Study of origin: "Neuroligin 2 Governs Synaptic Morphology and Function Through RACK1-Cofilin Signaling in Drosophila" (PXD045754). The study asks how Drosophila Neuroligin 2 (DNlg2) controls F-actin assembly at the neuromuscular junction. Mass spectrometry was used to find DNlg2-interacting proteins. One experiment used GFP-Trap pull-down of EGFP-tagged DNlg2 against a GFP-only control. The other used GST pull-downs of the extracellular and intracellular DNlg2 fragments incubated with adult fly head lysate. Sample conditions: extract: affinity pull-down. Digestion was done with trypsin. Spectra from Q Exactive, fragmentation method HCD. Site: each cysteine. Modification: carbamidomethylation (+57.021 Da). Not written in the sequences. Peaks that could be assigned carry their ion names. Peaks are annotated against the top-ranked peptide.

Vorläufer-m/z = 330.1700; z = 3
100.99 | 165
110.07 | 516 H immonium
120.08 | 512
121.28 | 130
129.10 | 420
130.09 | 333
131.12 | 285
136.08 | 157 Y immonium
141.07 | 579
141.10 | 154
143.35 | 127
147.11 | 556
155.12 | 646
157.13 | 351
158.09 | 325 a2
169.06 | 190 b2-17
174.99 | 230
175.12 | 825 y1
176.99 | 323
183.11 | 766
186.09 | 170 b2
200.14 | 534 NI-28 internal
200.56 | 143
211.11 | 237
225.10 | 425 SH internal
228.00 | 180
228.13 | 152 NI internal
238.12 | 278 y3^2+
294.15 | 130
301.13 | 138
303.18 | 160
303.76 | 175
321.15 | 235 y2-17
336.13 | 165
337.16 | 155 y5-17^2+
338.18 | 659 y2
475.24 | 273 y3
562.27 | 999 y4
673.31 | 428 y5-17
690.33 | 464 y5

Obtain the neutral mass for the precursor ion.
987.488 Da = 3 × (m/z − 1.00728).

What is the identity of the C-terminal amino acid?
Arginine, written R.

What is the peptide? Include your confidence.
ANIQSHYR 99%

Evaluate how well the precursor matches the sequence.
m/z (calc) = 330.1702; error = -0.5 ppm.

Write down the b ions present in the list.
b2.